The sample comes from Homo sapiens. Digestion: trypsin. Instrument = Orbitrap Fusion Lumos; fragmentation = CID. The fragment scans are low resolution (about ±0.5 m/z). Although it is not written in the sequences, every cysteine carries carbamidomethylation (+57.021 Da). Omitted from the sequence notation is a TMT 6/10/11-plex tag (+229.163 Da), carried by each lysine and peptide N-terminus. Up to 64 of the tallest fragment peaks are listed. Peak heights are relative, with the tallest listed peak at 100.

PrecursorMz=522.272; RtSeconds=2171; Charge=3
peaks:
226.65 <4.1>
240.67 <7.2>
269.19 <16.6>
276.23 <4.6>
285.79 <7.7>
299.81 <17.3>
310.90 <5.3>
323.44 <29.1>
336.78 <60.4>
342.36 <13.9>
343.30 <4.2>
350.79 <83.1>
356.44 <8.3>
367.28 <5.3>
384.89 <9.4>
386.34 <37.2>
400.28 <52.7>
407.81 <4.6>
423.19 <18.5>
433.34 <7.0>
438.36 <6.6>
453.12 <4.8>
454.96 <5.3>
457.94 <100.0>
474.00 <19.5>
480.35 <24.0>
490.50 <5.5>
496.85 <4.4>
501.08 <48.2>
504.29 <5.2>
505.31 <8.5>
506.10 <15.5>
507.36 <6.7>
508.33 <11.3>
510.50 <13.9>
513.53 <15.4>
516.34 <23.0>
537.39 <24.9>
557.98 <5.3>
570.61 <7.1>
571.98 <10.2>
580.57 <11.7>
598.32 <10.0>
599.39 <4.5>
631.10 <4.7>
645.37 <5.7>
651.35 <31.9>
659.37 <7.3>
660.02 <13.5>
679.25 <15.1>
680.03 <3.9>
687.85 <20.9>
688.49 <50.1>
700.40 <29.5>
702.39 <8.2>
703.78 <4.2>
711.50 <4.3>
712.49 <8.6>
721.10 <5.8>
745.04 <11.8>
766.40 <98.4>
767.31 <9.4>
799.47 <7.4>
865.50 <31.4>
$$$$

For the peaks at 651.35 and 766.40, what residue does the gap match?
The two peaks differ by 115.05; this matches aspartate (D), residue mass 115.03.

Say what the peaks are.
b2(2+) (240.67); b3(2+) (269.19); y2 (276.23); b4(2+) (350.79); b5(2+) (400.28); y3 (423.19); y7(2+) (433.34); b6(2+) (457.94); b2 (480.35); y4-18 (504.29); y4-17 (505.31); b7-18(2+) (513.53); precursor-18(3+) (516.34); b3 (537.39); b8(2+) (571.98); b9(2+) (645.37); y5 (651.35); b4 (700.40); y6 (766.40); y6 iso1 (767.31); b5 (799.47); y7 (865.50)

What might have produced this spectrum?
IHGYVDEVM[Oxidation]TR
Estimated probability: 99%

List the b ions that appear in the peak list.
b2, b3, b4, b5, b6, b8 and b9.